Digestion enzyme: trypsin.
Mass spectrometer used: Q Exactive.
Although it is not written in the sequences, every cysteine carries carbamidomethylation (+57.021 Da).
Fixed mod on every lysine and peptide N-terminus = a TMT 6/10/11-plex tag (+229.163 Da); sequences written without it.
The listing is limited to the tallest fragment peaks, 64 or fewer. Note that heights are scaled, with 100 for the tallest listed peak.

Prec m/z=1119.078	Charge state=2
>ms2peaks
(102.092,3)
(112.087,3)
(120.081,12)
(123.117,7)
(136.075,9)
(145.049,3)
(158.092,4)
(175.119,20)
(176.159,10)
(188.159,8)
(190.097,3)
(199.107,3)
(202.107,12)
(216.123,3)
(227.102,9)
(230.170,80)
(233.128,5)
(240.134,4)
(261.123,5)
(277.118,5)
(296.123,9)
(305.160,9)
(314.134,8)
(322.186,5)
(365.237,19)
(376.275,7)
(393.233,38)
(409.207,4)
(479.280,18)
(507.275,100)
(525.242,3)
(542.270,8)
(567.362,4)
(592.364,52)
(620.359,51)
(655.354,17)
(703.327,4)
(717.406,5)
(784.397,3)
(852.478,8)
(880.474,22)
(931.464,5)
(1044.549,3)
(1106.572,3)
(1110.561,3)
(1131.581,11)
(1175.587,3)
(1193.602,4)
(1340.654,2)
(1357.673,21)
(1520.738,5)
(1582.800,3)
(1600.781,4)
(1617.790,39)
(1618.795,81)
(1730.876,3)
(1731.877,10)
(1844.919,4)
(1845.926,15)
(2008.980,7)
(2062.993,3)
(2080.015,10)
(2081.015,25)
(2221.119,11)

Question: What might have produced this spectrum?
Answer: YNLPYPESIFEIGYFR, almost certain

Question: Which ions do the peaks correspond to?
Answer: R-NH3 immonium (112.087), F immonium (120.081), Y immonium (136.075), y1-NH3 (158.092), y1 (175.119), int. PE-CO (199.107), int. PE (227.102), tag ion (230.170), int. PY-CO (233.128), int. PY (261.123), int. FE (277.118), int. PES-H2O (296.123), y2-NH3 (305.160), int. PES (314.134), y2 (322.186), a1 (365.237), b1 (393.233), a2 (479.280), b2 (507.275), y4-NH3 (525.242), y4 (542.270), a3 (592.364), b3 (620.359), y5 (655.354), int. PESIFE (703.327), b4 (717.406), y6 (784.397), a5 (852.478), b5 (880.474), y7 (931.464), y8 (1044.549), b7 (1106.572), p-NH3 2+ (1110.561), y9 (1131.581), b8-H2O (1175.587), b8 (1193.602), y11-NH3 (1340.654), y11 (1357.673), y12 (1520.738), b11 (1582.800), y13 (1617.790), y14 (1730.876), y15 (1844.919)

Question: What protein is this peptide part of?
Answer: NAD-dependent protein deacetylase (NEMVEDRAFT_v1g228435, A7RNW2), residues 76 to 91.

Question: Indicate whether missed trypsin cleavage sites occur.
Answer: There are none.